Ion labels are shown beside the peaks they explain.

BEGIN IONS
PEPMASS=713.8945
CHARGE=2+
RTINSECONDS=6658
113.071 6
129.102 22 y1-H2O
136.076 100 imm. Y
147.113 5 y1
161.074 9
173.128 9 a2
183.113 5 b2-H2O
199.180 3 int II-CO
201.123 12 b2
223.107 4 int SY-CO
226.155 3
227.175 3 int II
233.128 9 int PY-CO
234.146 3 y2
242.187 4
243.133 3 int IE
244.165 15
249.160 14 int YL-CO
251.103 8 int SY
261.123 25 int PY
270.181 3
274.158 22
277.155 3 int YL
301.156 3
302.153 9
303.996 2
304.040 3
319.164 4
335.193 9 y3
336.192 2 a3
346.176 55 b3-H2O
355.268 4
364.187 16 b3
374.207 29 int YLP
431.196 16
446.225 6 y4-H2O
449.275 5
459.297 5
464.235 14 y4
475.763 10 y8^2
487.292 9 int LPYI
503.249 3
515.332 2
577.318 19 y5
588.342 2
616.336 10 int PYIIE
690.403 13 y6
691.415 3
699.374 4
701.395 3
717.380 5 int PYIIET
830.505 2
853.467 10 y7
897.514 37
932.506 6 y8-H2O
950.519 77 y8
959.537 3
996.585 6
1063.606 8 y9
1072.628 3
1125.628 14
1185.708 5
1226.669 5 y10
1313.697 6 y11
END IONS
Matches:
1. ISYLPYIIETSK (firm)
Modified residues: none
Elemental formula: C68H107N13O20
Theoretical neutral mass: 1425.7755 Da
Error: -0.8 ppm
Matched intensity: 73%
Bond coverage: 11 of 11
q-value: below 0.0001

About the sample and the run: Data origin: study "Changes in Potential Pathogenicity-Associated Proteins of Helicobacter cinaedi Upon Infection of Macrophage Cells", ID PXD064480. The biological material was derived from Helicobacter cinaedi CCUG 18818 = ATCC BAA-847. Sample conditions: strain: ATCC BAA-847. Proteins were proteolysed with trypsin. Spectra from Q Exactive HF.